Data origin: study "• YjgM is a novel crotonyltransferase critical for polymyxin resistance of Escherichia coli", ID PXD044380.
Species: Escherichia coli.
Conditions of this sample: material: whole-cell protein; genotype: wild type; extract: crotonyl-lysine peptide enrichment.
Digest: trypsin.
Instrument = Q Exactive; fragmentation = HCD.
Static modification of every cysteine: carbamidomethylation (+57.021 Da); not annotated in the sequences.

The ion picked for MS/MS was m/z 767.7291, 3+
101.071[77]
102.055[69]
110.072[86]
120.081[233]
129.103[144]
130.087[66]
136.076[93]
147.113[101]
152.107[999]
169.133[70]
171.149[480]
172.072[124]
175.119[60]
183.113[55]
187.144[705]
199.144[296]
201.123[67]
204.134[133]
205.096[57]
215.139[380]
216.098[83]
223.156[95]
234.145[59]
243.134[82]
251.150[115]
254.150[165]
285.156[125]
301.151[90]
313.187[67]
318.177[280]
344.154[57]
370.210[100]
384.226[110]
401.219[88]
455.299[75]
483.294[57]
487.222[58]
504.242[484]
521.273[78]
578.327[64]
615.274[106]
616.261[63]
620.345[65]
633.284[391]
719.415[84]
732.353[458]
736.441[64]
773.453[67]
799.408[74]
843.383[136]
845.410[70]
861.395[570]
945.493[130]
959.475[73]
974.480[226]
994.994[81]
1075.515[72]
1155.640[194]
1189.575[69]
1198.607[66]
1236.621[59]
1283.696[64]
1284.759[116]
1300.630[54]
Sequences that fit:
1. VVNGLGK[+68.0262]FTGANTLEVEGENGK: 99%
Mass error: +0.3 ppm | Source protein: Dihydrolipoyl dehydrogenase (lpdA, P0A9P2) | Protein positions: 112-133 | Taxon: Escherichia coli | Order not fixed by the main ion series: G6-K7, F8-A11, N12-T13, G18-E19
Marked peaks:
102.055 imm(E)
120.081 imm(F)
129.103 y1-H2O
130.087 y1-NH3
147.113 y1
171.149 a2
172.072 int NG
187.144 int TL-CO
199.144 b2
204.134 y2
215.139 int TL
216.098 int NT
243.134 int LE
254.150 int GK[+68.0262]
285.156 int NGL
301.151 y3-NH3
313.187 b3
318.177 y3
344.154 int TGAN
370.210 b4
384.226 int VNGL
401.219 int GK[+68.0262]F
455.299 a5
483.294 b5
504.242 y5
615.274 y6-H2O
616.261 y6-NH3
633.284 y6
719.415 b7-NH3
732.353 y7
736.441 b7
843.383 y8-H2O
861.395 y8
974.480 y9
994.994 y19++
1189.575 y11